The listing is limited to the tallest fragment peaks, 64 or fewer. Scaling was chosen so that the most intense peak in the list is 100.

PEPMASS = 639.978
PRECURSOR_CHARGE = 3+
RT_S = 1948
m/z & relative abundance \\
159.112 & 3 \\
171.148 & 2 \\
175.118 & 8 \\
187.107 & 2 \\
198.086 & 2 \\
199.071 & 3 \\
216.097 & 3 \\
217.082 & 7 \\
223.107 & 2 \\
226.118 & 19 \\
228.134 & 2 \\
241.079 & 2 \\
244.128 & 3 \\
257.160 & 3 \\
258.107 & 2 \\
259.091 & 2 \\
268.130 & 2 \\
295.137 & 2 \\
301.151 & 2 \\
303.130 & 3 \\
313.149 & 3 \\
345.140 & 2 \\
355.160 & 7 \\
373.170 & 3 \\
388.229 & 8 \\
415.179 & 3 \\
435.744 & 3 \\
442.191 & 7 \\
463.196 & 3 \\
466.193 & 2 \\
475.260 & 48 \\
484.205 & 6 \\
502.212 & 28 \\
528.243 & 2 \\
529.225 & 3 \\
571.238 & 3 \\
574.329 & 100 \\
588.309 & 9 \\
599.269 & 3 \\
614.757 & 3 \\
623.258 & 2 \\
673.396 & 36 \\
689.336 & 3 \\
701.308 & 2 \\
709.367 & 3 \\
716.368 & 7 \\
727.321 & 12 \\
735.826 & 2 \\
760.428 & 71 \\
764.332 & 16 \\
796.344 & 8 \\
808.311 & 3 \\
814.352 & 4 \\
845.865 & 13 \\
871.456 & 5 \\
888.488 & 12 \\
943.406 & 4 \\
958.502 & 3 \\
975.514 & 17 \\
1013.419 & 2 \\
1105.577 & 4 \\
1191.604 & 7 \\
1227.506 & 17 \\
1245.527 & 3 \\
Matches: {"DKEEPQSESQSVVSNVR": 0.99}
Formula: C77H128N24O33
Monoisotopic mass: 1916.9076 Da
Share of listed intensity explained: 86%
Cleavages seen: 14 of 16
Observed mass: 1916.912 Da
Residues whose order the peaks leave open: D1-K2, N15-V16
Peak annotations: SV-CO internal (159.11), y1 (175.12), SV internal (187.11), QS-H2O internal (198.09), SE-H2O internal (199.07), QS internal (216.10), SE internal (217.08), b2-H2O (226.12), EE-H2O internal (241.08), b2 (244.13), y2-NH3 (257.16), EE internal (259.09), PQS-H2O internal (295.14), VSN internal (301.15), SQS internal (303.13), PQS internal (313.15), QSE internal (345.14), b3-H2O (355.16), b3 (373.17), y3 (388.23), y8-H2O^2 (435.74), EPQS internal (442.19), b8-H2O^2 (463.20), y4 (475.26), b4-H2O (484.21), b4 (502.21), PQSES internal (529.23), b10-NH3^2 (571.24), y5 (574.33), b5 (599.27), b11-NH3^2 (614.76), b11^2 (623.26), y6 (673.40), b6 (727.32), y7 (760.43), b7-H2O (796.34), b7 (814.35), y8-NH3 (871.46), y8 (888.49), b8 (943.41), y9-NH3 (958.50), y9 (975.51), y11 (1191.60), b11-H2O (1227.51), b11 (1245.53)

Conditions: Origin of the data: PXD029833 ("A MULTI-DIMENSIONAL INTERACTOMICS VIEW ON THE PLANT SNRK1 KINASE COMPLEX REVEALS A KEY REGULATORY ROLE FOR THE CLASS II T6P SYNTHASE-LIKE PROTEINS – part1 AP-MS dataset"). This sample is of Arabidopsis thaliana origin. enzyme=trypsin.